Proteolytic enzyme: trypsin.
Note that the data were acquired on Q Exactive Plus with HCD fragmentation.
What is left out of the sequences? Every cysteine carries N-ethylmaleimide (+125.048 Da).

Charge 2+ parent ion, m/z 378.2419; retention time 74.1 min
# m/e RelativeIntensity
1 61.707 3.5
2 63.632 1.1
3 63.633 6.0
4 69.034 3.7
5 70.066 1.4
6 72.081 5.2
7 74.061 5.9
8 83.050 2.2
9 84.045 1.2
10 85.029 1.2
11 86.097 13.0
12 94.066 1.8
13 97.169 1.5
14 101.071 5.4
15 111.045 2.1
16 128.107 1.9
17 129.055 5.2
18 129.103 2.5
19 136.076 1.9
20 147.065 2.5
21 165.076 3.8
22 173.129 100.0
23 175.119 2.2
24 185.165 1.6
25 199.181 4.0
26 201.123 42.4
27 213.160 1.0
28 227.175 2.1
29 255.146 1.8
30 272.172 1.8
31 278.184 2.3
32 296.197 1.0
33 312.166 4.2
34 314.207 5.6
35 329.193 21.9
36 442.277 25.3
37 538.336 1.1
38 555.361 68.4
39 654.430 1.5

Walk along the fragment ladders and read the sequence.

Neutral mass 754.469 Da (precursor m/z 378.2419, 2+).

The y ions, taken from the C-terminus, build up from water plus a proton (19.018):
y1 175.119: +156.101 = R
y2 272.172: +97.053 = P
y3 329.193: +57.021 = G
y4 442.277: +113.084 = L/I
y5 555.361: +113.084 = L/I
y6 654.430: +99.069 = V
Remainder from the last y ion to MH+: 101.05 = T

b series from the N-terminal end, starting value H+ (1.007):
b2 201.123: +200.116 = perhaps L/I + S, or T + V (order unknown)
b3 314.207: +113.084 = L/I

For the matched peptide, TVLLGPR, the calculated mass is 754.470 Da. Note that the steps do not separate L from I.

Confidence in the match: 0.99
Interpreted peaks:
immonium P: 70.066
immonium V: 72.081
a1: 74.061
immonium L/I: 86.097
a2: 173.129
y1: 175.119
int. VL-CO: 185.165
int. LL-CO: 199.181
b2: 201.123
int. VL: 213.160
int. LL: 227.175
y2-NH3: 255.146
y2: 272.172
y5^2: 278.184
b3-H2O: 296.197
y3-NH3: 312.166
b3: 314.207
y3: 329.193
y4: 442.277
y5-NH3: 538.336
y5: 555.361
y6: 654.430